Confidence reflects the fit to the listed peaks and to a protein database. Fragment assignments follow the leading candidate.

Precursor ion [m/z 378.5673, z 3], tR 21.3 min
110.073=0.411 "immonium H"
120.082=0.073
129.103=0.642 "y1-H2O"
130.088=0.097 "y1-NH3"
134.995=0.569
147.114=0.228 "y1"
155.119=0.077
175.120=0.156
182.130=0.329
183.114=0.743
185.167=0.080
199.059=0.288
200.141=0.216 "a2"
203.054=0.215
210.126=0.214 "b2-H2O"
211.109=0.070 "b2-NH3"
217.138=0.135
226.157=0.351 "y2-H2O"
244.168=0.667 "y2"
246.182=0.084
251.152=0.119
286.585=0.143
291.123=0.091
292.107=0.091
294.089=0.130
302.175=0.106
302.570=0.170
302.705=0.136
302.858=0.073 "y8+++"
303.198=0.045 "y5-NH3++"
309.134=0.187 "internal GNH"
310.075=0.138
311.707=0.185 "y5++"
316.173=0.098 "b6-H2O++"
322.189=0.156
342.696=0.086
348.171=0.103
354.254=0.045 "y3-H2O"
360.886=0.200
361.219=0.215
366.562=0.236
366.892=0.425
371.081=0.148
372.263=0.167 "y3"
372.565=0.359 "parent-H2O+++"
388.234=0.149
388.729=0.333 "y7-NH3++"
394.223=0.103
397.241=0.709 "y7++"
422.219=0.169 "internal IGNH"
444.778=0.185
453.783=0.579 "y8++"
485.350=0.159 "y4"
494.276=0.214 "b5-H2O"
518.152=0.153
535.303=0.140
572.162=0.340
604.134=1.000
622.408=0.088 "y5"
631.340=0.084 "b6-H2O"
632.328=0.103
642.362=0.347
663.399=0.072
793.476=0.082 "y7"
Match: QVIGNHLKPK
Match confidence: 99%
Modified residues: none
Molecular formula: C51H88N16O13
Mass error: +7.4 ppm
Explained intensity: 45%
Bond coverage: 7 of 9
Source protein: Disintegrin and metalloproteinase domain-containing protein 30 (ADAM30, Q9UKF2)
Protein positions: 710-719
Taxon: Homo sapiens
Measured neutral mass: 1132.680 Da

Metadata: Sample origin: Homo sapiens. For digestion, trypsin was used. Acquired with HCD fragmentation.